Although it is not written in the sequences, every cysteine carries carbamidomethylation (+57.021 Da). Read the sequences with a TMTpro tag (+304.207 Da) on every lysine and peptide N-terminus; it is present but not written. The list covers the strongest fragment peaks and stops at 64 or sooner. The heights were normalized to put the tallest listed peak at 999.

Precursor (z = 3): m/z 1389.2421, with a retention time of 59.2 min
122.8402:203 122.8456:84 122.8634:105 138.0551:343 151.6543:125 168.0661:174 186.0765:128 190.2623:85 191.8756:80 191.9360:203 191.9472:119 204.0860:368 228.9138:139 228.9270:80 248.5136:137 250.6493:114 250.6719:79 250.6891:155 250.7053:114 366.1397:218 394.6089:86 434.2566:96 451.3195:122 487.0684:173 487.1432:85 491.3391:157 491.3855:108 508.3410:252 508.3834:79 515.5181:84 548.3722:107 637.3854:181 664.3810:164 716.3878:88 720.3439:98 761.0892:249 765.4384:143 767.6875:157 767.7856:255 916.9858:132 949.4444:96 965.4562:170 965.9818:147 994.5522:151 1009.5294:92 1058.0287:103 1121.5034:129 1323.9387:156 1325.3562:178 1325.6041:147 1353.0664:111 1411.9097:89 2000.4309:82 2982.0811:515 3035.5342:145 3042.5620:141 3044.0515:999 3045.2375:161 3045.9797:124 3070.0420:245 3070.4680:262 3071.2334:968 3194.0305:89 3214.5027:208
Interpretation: EGGGDSSASS(+79.97)PTEEEQEQGEM(+15.99)SACSDEGTAQEGK
Probability: 50%
Other candidates: EGGGDSSAS(+79.97)SPTEEEQEQGEM(+15.99)SACSDEGTAQEGK 20%; EGGGDSSASSPTEEEQEQGEM(+15.99)SACS(+79.97)DEGTAQEGK 5%
Observed mass: 4164.704 Da
Peak assignments (best match):
- 451.3195: y1
- 508.3410: y2
- 637.3854: y3
- 765.4384: y4
- 994.5522: y7
- 434.2566: b1
- 720.3439: b5
- 965.4562: b8
- 1121.5034: b10-H3PO4

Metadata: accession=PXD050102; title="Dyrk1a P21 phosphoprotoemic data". The sample under study is from Mus musculus. Sample conditions: material: whole brain; time: postnatal day 21; extract: phosphopeptide immunoaffinity enrichment. Proteins were proteolysed with trypsin. Spectra were recorded on Orbitrap Fusion using HCD fragmentation.